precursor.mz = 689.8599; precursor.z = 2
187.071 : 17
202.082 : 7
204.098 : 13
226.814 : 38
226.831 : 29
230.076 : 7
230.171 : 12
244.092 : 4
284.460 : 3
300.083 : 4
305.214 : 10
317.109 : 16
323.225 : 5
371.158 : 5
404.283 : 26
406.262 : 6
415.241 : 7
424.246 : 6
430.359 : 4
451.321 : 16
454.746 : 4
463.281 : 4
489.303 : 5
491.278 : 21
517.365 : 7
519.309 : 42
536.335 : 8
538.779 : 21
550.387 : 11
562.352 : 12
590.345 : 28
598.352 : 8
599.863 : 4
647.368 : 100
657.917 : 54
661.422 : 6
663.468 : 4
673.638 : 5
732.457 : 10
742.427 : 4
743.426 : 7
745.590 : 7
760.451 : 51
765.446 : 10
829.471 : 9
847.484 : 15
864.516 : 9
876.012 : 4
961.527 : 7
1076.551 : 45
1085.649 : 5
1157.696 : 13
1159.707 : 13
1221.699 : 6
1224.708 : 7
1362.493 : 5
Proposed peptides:
  (tmtpro)-VDQLSNDVNA [99%]
Modifications: a TMTpro tag on the N-terminus; Elemental formula: C51[13C]7H96N14[15N]2O22; Error: -0.6 ppm; Share of listed intensity explained: 48%; Backbone bonds with an ion: 8 of 9; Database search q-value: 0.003
Fragment annotation: 204.098 is y2 | 404.283 is b1 | 519.309 is b2 | 647.368 is b3 | 760.451 is b4 | 847.484 is b5 | 961.527 is b6 | 1076.551 is b7 | 187.071 is y2-NH3 | 743.426 is b4-NH3 | 829.471 is b5-H2O | 732.457 is a4 | 202.082 is int(SN) | 230.076 is int(ND) | 244.092 is int(DQ) | 317.109 is int(SND) | 305.214 is intact tag

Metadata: The proteins underwent trypsin digestion. Acquisition instrument: Orbitrap Fusion Lumos.